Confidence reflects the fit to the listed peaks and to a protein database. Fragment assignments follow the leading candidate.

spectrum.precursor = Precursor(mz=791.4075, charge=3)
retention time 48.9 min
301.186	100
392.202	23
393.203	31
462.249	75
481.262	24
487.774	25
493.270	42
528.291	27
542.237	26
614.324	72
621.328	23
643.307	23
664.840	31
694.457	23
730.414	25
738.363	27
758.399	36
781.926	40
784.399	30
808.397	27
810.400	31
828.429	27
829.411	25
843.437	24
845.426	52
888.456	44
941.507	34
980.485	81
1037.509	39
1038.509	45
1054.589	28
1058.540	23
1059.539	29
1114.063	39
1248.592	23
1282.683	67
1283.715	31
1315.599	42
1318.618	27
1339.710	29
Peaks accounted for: y4 = 493.270; y5 = 621.328; y6 = 758.399; y7 = 845.426; y11 = 1318.618; y18^2+ = 1037.509; b7 = 828.429; b8 = 941.507; b9 = 1054.589; b7-H2O = 810.400; b8-H2O^2+ = 462.249
Top candidate: [+57.0215]-KIDGQQTIIAC[+57.0215]IESHQFQAK
Posterior probability: 0.35
Measured neutral mass: 2371.201 Da

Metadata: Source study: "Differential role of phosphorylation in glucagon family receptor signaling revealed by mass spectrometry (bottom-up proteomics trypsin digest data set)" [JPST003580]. The sample under study is from Homo sapiens. The sample: strain: FreeStyle 293-F; material: cells; treatment: vehicle (DMSO); time: 10 min. The protease here was trypsin.